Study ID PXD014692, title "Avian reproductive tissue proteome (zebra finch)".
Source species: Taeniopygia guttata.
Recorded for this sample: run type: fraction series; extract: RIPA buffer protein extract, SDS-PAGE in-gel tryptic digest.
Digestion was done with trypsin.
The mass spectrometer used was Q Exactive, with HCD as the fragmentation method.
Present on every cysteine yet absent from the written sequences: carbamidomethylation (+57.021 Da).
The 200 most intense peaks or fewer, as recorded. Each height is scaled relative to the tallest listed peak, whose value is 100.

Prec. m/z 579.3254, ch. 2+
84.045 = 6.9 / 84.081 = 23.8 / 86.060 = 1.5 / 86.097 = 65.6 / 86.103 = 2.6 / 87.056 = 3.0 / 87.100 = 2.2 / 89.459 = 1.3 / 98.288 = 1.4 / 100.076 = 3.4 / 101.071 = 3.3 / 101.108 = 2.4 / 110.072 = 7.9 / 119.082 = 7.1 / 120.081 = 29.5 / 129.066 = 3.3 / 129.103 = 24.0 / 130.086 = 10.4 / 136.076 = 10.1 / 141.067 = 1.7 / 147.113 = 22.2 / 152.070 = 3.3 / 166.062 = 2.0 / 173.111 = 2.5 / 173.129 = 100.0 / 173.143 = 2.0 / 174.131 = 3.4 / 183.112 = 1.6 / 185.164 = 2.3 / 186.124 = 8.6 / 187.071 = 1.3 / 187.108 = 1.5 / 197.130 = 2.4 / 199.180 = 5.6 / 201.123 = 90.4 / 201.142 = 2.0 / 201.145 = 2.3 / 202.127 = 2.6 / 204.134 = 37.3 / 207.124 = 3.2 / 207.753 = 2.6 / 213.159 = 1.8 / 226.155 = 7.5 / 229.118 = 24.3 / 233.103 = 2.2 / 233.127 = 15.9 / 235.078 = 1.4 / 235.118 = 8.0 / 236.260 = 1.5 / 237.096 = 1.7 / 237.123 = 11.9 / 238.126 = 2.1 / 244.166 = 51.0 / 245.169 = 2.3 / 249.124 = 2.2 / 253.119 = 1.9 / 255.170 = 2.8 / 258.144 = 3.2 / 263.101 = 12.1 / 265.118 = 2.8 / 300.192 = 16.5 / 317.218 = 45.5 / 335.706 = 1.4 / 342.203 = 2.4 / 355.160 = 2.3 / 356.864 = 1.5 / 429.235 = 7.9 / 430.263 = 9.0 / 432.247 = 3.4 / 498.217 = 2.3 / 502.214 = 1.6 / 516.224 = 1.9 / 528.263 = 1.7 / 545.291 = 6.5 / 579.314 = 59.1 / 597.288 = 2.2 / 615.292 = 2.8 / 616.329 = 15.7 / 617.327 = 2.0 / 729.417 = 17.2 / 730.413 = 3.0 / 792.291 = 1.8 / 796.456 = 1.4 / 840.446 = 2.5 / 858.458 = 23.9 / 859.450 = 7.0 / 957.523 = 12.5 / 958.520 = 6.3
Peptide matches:
#1 SLVEIADSVPK [99%]
PTMs: none
Chemical formula: C51H88N12O18
Monoisotopic mass: 1156.6340 Da
Precursor mass error: +2.0 ppm
Cleavages seen: 8 of 10
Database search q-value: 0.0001
Source protein: Importin-5 (IPO5, A0A674GMR7)
Location: 237-247
Protein's organism: Taeniopygia guttata
Order taken from the database: S1-L2, S8-V9
Assignments:
173.129 a2
201.123 b2
86.097 imm L/I
244.166 y2
229.118 int VE
129.103 y1-18
858.458 y8
84.081 imm K-17
147.113 y1
729.417 y7
300.192 b3
616.329 y6
957.523 y9
130.086 y1-17
430.263 y4
429.235 b4
226.155 y2-18
84.045 imm E-18
545.291 y5
958.520 y9 13C
174.131 a2 13C
202.127 b2 13C
840.446 y8-18
101.108 imm K
342.203 int LVE
197.130 int VP
185.164 int LV-28
245.169 y2 13C
87.100 imm L/I 13C
617.327 y6 13C
213.159 int LV
528.263 y5-17
183.112 b2-18
187.108 int SV
187.071 int AD